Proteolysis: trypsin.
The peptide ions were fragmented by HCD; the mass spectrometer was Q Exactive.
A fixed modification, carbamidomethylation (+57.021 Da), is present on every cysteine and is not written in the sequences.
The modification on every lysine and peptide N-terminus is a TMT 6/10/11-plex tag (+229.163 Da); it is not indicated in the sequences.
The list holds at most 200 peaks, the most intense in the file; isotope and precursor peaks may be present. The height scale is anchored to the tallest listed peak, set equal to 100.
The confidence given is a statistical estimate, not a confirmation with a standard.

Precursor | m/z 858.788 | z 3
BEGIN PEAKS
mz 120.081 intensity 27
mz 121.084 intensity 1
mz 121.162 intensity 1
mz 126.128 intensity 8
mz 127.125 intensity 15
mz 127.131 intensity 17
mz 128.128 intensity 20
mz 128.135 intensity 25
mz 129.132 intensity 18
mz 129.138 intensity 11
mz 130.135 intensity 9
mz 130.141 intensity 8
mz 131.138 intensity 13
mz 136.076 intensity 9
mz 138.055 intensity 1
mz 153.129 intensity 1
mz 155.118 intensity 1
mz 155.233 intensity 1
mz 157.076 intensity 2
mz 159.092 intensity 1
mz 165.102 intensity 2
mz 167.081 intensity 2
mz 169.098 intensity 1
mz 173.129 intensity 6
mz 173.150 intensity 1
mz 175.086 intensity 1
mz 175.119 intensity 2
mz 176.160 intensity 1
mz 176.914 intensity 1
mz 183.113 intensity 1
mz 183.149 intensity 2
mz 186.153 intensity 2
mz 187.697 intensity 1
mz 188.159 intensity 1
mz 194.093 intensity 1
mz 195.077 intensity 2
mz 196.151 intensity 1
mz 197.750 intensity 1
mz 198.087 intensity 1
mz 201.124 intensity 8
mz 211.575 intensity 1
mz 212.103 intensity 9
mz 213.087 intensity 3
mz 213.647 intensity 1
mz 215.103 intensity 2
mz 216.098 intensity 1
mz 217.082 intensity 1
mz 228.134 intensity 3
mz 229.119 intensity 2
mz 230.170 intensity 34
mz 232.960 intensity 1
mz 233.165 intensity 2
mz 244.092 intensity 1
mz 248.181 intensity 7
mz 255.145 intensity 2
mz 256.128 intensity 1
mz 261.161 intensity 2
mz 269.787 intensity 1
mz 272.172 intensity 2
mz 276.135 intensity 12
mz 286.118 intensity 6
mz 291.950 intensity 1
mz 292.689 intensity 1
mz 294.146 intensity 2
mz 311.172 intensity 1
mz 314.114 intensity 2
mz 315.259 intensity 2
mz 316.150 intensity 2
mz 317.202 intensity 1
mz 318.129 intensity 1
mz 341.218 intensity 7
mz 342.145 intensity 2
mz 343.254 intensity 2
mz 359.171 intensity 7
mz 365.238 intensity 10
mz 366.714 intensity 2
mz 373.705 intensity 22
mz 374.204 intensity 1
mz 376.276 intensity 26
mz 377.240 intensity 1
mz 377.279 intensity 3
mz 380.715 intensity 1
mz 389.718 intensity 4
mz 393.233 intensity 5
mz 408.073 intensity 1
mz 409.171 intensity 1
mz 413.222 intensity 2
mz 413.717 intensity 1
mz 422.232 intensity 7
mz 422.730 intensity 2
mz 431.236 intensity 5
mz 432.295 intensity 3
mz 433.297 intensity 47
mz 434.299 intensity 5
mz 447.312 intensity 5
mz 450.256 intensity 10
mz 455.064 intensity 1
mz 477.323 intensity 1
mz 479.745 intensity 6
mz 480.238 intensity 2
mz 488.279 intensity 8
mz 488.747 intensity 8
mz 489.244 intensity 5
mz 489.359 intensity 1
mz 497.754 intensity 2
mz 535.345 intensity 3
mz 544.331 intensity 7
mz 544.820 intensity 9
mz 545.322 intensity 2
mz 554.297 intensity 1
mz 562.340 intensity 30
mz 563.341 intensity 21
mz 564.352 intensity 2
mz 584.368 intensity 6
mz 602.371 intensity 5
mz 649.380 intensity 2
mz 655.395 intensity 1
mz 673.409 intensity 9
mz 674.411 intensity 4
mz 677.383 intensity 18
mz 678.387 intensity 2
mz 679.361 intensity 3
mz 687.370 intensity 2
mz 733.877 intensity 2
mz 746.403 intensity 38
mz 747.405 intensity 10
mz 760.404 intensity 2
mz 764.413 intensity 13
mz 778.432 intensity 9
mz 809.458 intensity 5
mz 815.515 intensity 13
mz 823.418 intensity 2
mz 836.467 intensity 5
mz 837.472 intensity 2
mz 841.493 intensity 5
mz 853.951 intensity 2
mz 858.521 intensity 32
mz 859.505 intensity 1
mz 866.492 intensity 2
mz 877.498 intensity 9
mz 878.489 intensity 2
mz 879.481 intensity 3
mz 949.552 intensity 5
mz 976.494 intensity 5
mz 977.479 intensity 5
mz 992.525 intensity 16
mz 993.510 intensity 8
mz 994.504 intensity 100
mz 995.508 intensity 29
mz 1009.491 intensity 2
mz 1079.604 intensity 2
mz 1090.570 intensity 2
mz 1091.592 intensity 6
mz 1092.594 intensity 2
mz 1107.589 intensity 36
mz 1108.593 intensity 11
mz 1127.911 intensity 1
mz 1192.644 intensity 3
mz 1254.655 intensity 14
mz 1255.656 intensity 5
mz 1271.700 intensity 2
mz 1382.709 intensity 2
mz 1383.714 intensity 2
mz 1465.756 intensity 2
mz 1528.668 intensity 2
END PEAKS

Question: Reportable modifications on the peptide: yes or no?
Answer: Yes, the peptide is modified: oxidation on W15.

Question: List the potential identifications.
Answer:
#1 YGINTTDIFQTVDLW[Oxidation]EGK: high

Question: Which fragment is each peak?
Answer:
994.504  b7
433.297  y2
746.403  y4-18
1107.589  b8
230.170  intact tag
562.340  y3
995.508  b7 iso1
120.081  imm F
376.276  y1
128.135  reporter ion
373.705  y4-18^2
563.341  y3 iso1
128.128  reporter ion
129.132  reporter ion
677.383  b4
127.131  reporter ion
992.525  y6
127.125  reporter ion
1254.655  b9
131.138  reporter ion
764.413  y4
276.135  int(FQ)
129.138  reporter ion
1108.593  b8 iso1
365.238  a1
747.405  y4-18 iso1
450.256  b2
877.498  y5
130.135  reporter ion
136.076  imm Y
778.432  b5
126.128  reporter ion
201.124  int(TV)
130.141  reporter ion
544.331  y3-18
173.129  int(TV-28)
1091.592  y7
393.233  b1
434.299  y2 iso1
1255.656  b9 iso1
977.479  b7-17
976.494  b7-18
228.134  int(IN)
1192.644  y8
377.279  y1 iso1
879.481  b6
535.345  a3
678.387  b4 iso1
1092.594  y7 iso1
261.161  int(IF)
1382.709  b10
316.150  int(TVD)
215.103  int(VD)
1383.714  b10 iso1
1465.756  b11-18
233.165  int(IF-28)
1090.570  b8-17
229.119  int(DI)
159.092  imm W
374.204  y4-18^2 iso1
216.098  int(NT)
217.082  int(TD)
318.129  int(TTD)
183.113  int(TV-18)
198.087  int(NT-18)
121.084  imm F iso1

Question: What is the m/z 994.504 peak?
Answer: The peak at m/z 994.504 is assigned to b7, which represents the first 7 residues (YGINTTD), charge 1+.

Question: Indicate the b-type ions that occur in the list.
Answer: b1, b2, b4, b5, b6, b7, b8, b9 and b10.